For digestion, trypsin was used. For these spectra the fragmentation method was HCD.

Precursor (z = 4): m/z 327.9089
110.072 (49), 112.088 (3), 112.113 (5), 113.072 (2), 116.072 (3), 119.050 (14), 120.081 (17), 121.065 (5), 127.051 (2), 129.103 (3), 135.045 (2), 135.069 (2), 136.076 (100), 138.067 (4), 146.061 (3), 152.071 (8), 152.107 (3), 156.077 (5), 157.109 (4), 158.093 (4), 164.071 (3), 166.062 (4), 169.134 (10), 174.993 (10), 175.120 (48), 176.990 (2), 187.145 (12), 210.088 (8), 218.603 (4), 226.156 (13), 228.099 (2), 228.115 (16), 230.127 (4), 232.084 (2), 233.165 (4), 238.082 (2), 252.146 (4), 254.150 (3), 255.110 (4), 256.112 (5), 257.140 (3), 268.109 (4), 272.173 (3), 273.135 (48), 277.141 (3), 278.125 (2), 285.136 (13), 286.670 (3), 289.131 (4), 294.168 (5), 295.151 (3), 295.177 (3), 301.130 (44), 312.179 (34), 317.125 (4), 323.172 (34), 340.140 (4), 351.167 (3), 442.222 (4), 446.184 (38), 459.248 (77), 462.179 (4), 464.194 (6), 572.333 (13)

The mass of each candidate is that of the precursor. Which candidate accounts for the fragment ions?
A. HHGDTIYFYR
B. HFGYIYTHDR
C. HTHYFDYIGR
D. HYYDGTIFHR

D, i.e. HYYDGTIFHR.

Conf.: firm, 99%
Peaks accounted for: imm(H) 110.072, imm(R-NH3) 112.088, imm(F) 120.081, imm(Y) 136.076, y1-H2O 157.109, y1-NH3 158.093, y1 175.120, y3++ 230.127, int. FH-CO 257.140, a2 273.135, int. FH 285.136, y4++ 286.670, y2-H2O 294.168, y2-NH3 295.151, b2 301.130, y2 312.179, y3-NH3 442.222, b3-H2O 446.184, y3 459.248, b3 464.194, y4 572.333